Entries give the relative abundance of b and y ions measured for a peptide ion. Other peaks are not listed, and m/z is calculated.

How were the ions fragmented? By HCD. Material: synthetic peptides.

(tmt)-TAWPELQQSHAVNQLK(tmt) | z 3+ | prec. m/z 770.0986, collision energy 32
- 331.218 ... 16 = b1
- 376.276 ... 67 = y1
- 402.255 ... 37 = b2
- 489.360 ... 44 = y2
- 519.817 ... 27 = y7 2+
- 563.333 ... 11 = y8 2+
- 588.334 ... 90 = b3
- 617.418 ... 30 = y3
- 685.387 ... 1 = b4
- 704.365 ... 43 = b10 2+
- 731.461 ... 100 = y4
- 739.883 ... 56 = b11 2+
- 747.933 ... 8 = y11 2+
- 789.417 ... 29 = b12 2+
- 814.430 ... 65 = b5
- 830.530 ... 84 = y5
- 846.439 ... 12 = b13 2+
- 860.981 ... 20 = y13 2+
- 901.567 ... 72 = y6
- 910.468 ... 10 = b14 2+
- 927.514 ... 35 = b6
- 954.020 ... 6 = y14 2+
- 989.539 ... 3 = y15 2+
- 1038.626 ... 20 = y7
- 1055.572 ... 29 = b7
- 1125.658 ... 16 = y8
- 1183.631 ... 18 = b8
- 1270.663 ... 25 = b9
- 1381.775 ... 4 = y10
- 1407.722 ... 1 = b10

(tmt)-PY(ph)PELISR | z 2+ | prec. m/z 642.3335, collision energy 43
- 175.119 ... 100 = y1
- 262.151 ... 55 = y2
- 327.223 ... 5 = b1
- 357.711 ... 1 = y6 2+
- 375.235 ... 29 = y3
- 488.319 ... 53 = y4
- 570.253 ... 66 = b2
- 617.362 ... 4 = y5
- 667.305 ... 2 = b3
- 714.414 ... 44 = y6
- 796.348 ... 71 = b4
- 909.432 ... 37 = b5
- 957.444 ... 6 = y7
- 1022.516 ... 6 = b6

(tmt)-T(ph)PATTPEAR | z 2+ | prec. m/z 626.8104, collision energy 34
- 175.119 ... 21 = y1
- 246.156 ... 45 = y2
- 411.184 ... 65 = b1
- 472.251 ... 7 = y4
- 573.299 ... 7 = y5
- 579.274 ... 3 = b3
- 674.347 ... 5 = y6
- 745.384 ... 7 = y7
- 781.369 ... 5 = b5
- 842.437 ... 100 = y8
- 1007.465 ... 6 = b7
- 1078.502 ... 3 = b8

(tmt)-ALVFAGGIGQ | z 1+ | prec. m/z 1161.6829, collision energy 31
- 147.076 ... 1 = y1
- 204.098 ... 3 = y2
- 301.207 ... 24 = b1
- 317.182 ... 1 = y3
- 414.291 ... 65 = b2
- 431.225 ... 2 = y5
- 502.262 ... 2 = y6
- 513.360 ... 100 = b3
- 649.330 ... 3 = y7
- 660.428 ... 81 = b4
- 731.465 ... 57 = b5
- 748.399 ... 1 = y8
- 788.487 ... 32 = b6
- 845.508 ... 71 = b7
- 958.592 ... 36 = b8
- 1015.614 ... 17 = b9

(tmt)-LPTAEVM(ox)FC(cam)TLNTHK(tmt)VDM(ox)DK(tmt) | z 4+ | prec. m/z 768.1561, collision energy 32
- 343.254 ... 35 = b1
- 376.276 ... 37 = y1
- 449.588 ... 6 = y7 3+
- 521.285 ... 6 = y9 3+
- 541.355 ... 13 = b3
- 558.980 ... 4 = y10 3+
- 592.662 ... 8 = y11 3+
- 605.349 ... 17 = y6 2+
- 612.392 ... 23 = b4
- 638.338 ... 12 = y3
- 646.006 ... 6 = y12 3+
- 673.879 ... 27 = y7 2+
- 695.029 ... 8 = y13 3+
- 724.403 ... 27 = y8 2+
- 741.434 ... 100 = b5
- 744.041 ... 13 = y14 3+
- 773.086 ... 10 = b16 3+
- 777.063 ... 6 = y15 3+
- 781.424 ... 46 = y9 2+
- 811.429 ... 10 = b17 3+
- 837.966 ... 27 = y10 2+
- 840.503 ... 50 = b6
- 852.433 ... 10 = y5
- 888.490 ... 35 = y11 2+
- 909.790 ... 10 = y19 3+
- 968.505 ... 27 = y12 2+
- 987.538 ... 19 = b7
- 1042.039 ... 23 = y13 2+
- 1134.607 ... 8 = b8

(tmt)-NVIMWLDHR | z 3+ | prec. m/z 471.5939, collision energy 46
- 156.593 ... 1 = y2 2+
- 175.119 ... 36 = y1
- 312.178 ... 61 = y2
- 344.213 ... 100 = b1
- 427.205 ... 4 = y3
- 443.282 ... 82 = b2
- 540.289 ... 5 = y4
- 556.366 ... 25 = b3
- 687.406 ... 5 = b4
- 726.368 ... 3 = y5
- 857.409 ... 2 = y6